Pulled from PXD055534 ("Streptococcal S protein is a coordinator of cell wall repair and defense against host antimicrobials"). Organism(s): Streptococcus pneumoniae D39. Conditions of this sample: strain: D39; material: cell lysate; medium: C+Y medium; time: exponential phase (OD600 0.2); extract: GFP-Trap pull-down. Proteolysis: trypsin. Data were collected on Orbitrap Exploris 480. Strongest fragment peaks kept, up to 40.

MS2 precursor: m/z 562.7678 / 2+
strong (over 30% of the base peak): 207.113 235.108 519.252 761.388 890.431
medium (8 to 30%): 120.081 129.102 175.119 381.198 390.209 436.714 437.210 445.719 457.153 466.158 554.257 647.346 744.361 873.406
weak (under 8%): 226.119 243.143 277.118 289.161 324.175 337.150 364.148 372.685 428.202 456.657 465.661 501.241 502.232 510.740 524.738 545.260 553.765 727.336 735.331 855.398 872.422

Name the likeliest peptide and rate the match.
SFENKETNR
ID confidence: near certain

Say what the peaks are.
imm(F) 120.081
y1+ 175.119
a2+ 207.113
b2+ 235.108
int. NK 243.143
int. FE 277.118
y2+ 289.161
y5++ 324.175
b3+ 364.148
y6-NH3++ 372.685
y6++ 381.198
y3+ 390.209
y7-H2O++ 436.714
y7-NH3++ 437.210
y7++ 445.719
y4-H2O+ 501.241
y8-NH3++ 510.740
y4+ 519.252
precursor-H2O++ 553.765
precursor-NH3++ 554.257
y5+ 647.346
b6+ 735.331
y6-NH3+ 744.361
y6+ 761.388
y7-H2O+ 872.422
y7-NH3+ 873.406
y7+ 890.431

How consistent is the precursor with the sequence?
Theoretical m/z 562.7702; mass error -4.2 ppm.

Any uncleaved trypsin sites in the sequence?
Count: 1. Location: after K5.